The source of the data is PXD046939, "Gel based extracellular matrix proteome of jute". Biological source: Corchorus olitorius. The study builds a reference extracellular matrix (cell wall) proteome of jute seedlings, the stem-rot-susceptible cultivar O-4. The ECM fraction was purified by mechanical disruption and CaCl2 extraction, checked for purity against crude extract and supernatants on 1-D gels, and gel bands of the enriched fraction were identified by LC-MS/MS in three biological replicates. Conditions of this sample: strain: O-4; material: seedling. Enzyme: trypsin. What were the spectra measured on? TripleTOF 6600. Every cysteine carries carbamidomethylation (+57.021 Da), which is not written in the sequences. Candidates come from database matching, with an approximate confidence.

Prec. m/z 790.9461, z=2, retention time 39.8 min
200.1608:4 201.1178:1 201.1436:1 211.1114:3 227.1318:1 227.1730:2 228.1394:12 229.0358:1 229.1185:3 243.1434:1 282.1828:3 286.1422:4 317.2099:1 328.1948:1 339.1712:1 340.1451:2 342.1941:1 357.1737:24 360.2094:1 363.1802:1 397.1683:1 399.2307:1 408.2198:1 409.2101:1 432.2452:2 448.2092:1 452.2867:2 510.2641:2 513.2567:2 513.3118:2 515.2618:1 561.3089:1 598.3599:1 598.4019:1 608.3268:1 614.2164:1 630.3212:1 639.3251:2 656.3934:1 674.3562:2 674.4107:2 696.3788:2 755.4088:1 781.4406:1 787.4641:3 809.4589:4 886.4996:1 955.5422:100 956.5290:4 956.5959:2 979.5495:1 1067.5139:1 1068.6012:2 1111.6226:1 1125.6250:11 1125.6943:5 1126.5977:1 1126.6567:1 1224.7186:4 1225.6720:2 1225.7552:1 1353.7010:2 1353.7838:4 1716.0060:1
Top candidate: NLEVGIPALLEDGIK
Match confidence: 0.99
Other contenders: none in contention
Mods: none
Monoisotopic mass: 1579.8821 Da
Error: -2.8 ppm
Intensity explained: 74%
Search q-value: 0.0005
Neutral mass: 1579.878 Da
Residues whose order the peaks leave open: N1-L2, P7-A8, G13-K15
Peaks accounted for:
  317.2099 y3
  432.2452 y4
  561.3089 y5
  674.3562 y6
  787.4641 y7
  955.5422 y9
  1068.6012 y10
  1125.6250 y11
  1224.7186 y12
  1353.7838 y13
  228.1394 b2
  357.1737 b3
  513.2567 b5
  211.1114 b2-NH3
  339.1712 b3-H2O
  340.1451 b3-NH3
  608.3268 b6-H2O
  227.1730 internal LL
  229.1185 internal EV
  282.1828 internal IPA
  286.1422 internal EVG
  639.3251 internal PALLED